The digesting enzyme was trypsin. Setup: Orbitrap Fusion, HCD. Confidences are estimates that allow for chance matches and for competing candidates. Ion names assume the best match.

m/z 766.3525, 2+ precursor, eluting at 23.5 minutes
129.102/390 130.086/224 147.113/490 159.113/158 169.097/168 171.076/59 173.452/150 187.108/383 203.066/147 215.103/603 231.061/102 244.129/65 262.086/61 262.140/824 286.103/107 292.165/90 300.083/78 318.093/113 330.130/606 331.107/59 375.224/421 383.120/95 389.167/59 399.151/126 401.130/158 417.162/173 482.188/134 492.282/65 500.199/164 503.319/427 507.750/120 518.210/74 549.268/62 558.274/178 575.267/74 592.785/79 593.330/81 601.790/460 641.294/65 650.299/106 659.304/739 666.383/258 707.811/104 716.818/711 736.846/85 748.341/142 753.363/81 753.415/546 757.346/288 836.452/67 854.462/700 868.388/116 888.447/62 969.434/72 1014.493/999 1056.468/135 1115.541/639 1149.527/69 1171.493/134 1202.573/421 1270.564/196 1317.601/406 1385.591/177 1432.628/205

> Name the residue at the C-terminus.
That is lysine (K).

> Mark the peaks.
| m/z | ion |
|---|---|
| 147.11 | y1 +K |
| 262.14 | y2 +D |
| 375.22 | y3 +I |
| 503.32 | y4 +K |
| 666.38 | y5 +Y |
| 753.42 | y6 +S |
| 854.46 | y7 +T |
| 1014.49 | y8 +C(cam) |
| 507.75 | y8²⁺ |
| 1115.54 | y9 +T |
| 558.27 | y9²⁺ |
| 1202.57 | y10 +S |
| 601.79 | y10²⁺ |
| 1317.60 | y11 +D |
| 659.30 | y11²⁺ |
| 1432.63 | y12 +D |
| 716.82 | y12²⁺ |
| 215.10 | b2 +VD |
| 330.13 | b3 +D |
| 417.16 | b4 +S |
| 518.21 | b5 +T |
| 1270.56 | b11 |
| 1385.59 | b12 +D |
| 129.10 | y1-H2O |
| 130.09 | y1-NH3 |
| 244.13 | y2-H2O |
| 836.45 | y7-H2O |
| 549.27 | y9-H2O²⁺ |
| 592.79 | y10-H2O²⁺ |
| 650.30 | y11-H2O²⁺ |
| 707.81 | y12-H2O²⁺ |
| 399.15 | b4-H2O |
| 500.20 | b5-H2O |
| 187.11 | a2 |
| 389.17 | a4 |
| 757.35 | prec-H2O²⁺ |
| 203.07 | int(DS) |
| 231.06 | int(DD) |
| 262.09 | int(TC(cam)) |
| 292.17 | int(YK) |
| 300.08 | int(DDS-H2O) |
| 318.09 | int(DDS) |
| 492.28 | int(SYKI) |

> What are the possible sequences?
VDDSTC(cam)TSYKIDK
Confidence in the match: almost certain, 99%
Next best: none